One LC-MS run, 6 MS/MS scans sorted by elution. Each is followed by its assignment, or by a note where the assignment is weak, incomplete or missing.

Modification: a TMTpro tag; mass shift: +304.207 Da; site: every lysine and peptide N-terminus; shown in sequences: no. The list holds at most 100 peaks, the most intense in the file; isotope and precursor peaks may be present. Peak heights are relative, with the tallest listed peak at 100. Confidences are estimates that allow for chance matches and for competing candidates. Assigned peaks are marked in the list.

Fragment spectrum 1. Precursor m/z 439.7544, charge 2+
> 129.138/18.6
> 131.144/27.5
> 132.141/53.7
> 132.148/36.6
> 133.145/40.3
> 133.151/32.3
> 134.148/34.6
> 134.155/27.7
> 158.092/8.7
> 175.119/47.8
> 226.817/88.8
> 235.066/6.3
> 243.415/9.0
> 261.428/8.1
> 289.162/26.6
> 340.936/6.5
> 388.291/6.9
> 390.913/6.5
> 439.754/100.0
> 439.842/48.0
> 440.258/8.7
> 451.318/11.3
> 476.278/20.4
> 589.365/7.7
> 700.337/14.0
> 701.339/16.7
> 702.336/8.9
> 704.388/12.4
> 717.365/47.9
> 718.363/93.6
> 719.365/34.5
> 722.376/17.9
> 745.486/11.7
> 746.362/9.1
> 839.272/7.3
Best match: not identified

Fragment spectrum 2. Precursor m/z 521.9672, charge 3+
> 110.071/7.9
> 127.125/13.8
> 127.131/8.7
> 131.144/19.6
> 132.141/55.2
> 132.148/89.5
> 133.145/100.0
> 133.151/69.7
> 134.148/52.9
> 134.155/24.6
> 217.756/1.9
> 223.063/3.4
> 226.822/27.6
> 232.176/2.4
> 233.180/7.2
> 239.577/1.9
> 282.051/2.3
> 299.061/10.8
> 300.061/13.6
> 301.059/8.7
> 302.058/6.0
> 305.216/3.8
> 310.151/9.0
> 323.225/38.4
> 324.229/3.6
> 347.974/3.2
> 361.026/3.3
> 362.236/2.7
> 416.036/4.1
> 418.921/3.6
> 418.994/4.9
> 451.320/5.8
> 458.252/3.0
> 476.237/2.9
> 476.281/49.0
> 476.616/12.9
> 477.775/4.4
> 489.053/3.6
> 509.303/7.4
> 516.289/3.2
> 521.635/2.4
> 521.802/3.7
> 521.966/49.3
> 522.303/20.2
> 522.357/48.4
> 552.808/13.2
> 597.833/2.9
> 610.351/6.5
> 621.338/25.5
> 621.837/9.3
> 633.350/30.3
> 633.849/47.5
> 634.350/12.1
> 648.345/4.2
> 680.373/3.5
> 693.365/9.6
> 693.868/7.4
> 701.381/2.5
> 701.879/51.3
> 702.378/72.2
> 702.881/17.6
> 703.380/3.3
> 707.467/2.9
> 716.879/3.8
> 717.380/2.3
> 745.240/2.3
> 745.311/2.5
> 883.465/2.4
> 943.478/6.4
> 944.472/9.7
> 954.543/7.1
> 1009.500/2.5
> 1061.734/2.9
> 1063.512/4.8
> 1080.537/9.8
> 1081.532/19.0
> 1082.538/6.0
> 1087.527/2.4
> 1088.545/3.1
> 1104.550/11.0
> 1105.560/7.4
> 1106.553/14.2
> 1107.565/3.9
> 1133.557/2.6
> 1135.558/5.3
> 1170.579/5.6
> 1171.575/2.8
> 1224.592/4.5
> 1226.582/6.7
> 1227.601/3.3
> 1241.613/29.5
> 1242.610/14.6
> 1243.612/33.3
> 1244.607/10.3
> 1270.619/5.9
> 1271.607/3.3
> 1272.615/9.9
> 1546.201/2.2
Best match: no confident match

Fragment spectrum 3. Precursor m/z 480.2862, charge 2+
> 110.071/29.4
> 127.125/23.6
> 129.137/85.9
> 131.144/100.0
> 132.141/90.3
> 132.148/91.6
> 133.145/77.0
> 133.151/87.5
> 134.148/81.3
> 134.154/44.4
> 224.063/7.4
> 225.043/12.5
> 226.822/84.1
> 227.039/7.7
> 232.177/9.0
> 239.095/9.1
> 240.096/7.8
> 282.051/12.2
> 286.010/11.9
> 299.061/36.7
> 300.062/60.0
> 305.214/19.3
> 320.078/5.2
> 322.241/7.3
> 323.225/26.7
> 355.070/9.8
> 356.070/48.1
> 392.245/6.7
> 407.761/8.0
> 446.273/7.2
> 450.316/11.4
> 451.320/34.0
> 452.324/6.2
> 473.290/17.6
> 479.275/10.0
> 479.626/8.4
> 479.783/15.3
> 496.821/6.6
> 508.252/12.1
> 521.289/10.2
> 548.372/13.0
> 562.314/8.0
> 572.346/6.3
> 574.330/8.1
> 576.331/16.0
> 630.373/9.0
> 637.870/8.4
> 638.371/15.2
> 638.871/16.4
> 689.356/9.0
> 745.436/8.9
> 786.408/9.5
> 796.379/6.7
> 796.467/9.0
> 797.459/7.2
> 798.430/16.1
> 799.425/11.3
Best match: no peptide assigned

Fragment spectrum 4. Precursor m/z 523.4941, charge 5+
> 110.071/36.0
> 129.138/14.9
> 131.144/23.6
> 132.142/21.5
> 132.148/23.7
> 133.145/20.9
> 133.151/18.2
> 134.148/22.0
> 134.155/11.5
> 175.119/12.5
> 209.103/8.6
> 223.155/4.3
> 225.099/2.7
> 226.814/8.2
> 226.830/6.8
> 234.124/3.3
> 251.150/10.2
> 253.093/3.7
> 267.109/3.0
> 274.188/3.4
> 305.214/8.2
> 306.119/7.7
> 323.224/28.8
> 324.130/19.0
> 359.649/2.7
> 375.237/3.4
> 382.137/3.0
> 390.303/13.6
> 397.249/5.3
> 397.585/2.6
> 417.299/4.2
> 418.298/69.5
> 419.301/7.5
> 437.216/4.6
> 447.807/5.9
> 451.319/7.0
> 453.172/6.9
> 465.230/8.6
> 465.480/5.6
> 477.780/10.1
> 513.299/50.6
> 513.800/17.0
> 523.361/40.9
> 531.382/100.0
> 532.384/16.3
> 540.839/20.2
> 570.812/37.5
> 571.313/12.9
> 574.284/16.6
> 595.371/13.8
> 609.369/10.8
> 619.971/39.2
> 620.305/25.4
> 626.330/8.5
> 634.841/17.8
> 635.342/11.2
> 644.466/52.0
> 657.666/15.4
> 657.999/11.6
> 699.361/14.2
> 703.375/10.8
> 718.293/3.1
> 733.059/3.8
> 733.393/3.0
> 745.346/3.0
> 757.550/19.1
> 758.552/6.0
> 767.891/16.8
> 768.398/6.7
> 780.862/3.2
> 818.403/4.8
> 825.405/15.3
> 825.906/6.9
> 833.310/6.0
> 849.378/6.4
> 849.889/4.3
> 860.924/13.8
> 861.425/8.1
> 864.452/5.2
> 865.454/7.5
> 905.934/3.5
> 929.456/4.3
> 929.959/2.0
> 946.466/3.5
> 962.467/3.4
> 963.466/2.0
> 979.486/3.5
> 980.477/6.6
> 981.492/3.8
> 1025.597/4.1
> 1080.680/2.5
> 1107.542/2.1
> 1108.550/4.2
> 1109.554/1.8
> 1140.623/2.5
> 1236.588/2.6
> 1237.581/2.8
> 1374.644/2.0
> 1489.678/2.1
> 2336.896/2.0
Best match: unidentified

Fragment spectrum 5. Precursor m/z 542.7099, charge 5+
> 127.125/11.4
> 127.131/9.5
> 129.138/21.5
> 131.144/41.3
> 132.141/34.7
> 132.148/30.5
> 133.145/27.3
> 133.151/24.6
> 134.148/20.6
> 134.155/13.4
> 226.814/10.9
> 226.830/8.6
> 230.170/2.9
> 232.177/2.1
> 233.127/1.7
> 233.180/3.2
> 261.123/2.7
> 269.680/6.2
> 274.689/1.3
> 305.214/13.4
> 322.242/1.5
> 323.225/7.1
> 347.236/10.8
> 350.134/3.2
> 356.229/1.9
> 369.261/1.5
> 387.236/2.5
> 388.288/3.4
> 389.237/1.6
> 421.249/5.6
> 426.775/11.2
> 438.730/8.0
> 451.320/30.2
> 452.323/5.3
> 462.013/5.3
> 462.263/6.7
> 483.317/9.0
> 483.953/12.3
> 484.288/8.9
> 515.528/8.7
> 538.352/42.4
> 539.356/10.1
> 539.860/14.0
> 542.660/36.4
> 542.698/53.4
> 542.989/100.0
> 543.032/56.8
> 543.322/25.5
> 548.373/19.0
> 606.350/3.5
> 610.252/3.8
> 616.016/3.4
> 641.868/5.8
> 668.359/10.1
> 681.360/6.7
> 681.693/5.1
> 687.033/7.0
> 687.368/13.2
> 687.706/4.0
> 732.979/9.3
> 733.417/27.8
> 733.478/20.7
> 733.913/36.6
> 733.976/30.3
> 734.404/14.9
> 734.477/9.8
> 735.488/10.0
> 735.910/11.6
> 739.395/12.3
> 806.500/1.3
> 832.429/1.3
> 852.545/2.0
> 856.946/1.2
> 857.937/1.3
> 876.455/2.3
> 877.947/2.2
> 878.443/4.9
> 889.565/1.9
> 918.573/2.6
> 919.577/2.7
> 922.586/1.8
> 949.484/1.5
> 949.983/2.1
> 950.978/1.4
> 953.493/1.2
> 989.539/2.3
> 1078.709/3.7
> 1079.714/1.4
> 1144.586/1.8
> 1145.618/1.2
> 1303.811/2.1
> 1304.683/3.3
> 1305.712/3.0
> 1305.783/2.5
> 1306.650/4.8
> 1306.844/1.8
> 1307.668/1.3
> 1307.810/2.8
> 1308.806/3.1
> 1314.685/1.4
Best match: unidentified

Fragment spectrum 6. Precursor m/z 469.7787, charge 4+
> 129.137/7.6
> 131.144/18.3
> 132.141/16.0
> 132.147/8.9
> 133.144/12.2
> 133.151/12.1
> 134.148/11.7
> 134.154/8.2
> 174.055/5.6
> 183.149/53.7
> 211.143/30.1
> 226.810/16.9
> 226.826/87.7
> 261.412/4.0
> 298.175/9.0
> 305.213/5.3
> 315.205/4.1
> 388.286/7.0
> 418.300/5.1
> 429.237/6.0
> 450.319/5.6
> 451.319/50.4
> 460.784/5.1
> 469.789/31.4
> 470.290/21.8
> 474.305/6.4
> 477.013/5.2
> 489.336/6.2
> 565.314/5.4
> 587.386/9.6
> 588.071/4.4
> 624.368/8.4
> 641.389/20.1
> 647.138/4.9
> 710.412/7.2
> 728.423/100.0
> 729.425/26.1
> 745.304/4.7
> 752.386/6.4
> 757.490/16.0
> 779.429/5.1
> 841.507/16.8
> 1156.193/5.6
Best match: no peptide assigned

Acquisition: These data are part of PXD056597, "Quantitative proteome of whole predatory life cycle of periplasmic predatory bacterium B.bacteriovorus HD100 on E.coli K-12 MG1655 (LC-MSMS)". Origin (species): Bdellovibrio bacteriovorus HD100. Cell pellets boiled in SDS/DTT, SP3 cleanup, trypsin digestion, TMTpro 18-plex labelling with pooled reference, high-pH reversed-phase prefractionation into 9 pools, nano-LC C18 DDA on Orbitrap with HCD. Conditions of this sample: strain: HD100 and K-12 MG1655; material: cell pellet; genotype: wild type; medium: Ca/HEPES buffer. Protease for the digest: trypsin. Instrument = Orbitrap Fusion Lumos.